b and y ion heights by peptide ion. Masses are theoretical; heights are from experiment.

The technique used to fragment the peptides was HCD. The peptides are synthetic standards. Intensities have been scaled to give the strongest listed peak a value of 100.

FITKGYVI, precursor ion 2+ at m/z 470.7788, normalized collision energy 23
132.102[53] <y1>|231.170[7] <y2>|261.160[24] <b2>|405.231[7] <b7(2+)>|579.350[3] <y5>|
680.398[100] <y6>|710.387[26] <b6>|793.482[8] <y7>|809.456[62] <b7>

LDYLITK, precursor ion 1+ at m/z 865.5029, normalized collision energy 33
147.113[5] <y1>|229.118[8] <b2>|248.160[21] <y2>|361.245[22] <y3>|392.182[100] <b3>|
474.329[8] <y4>|505.266[40] <b4>|618.350[7] <b5>|637.392[14] <y5>|719.397[3] <b6>|
752.419[2] <y6>

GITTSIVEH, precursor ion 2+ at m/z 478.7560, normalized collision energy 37
156.077[100] <y1>|171.113[37] <b2>|272.160[10] <b3>|285.119[48] <y2>|384.188[32] <y3>|
497.272[7] <y4>|573.324[13] <b6>|584.304[32] <y5>|685.352[10] <y6>|786.399[14] <y7>

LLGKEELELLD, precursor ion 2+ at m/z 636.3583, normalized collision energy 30
134.045[4] <y1>|227.175[33] <b2>|247.129[60] <y2>|360.213[6] <y3>|392.234[3] <b7(2+)>|
412.292[2] <b4>|456.755[26] <b8(2+)>|489.255[2] <y4>|513.297[18] <b9(2+)>|541.334[6] <b5>|
670.377[12] <b6>|783.461[17] <b7>|912.504[100] <b8>|1025.588[96] <b9>|1045.541[17] <y9>|
1158.625[2] <y10>

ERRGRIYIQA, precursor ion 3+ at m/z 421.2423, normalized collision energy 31
218.114[6] <y2>|221.630[4] <b3(2+)>|328.191[6] <b5(2+)>|382.227[100] <y6(2+)>|384.733[4] <b6(2+)>|
442.252[1] <b3>|466.265[33] <b7(2+)>|488.788[3] <y8(2+)>|499.274[1] <b4>|522.807[53] <b8(2+)>|
586.836[20] <b9(2+)>|655.375[2] <b5>

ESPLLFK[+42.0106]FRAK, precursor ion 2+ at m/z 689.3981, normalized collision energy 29
147.113[3] <y1>|217.082[3] <b2>|218.150[3] <y2>|314.135[4] <b3>|374.251[4] <y3>|
419.750[1] <y6(2+)>|427.219[9] <b4>|476.292[9] <y7(2+)>|521.319[14] <y4>|532.834[3] <y8(2+)>|
540.303[5] <b5>|581.361[100] <y9(2+)>|624.877[10] <y10(2+)>|687.371[2] <b6>|691.425[24] <y5>|
838.493[63] <y6>|951.577[39] <y7>|1064.661[10] <y8>|1161.714[12] <y9>|1231.683[1] <b10>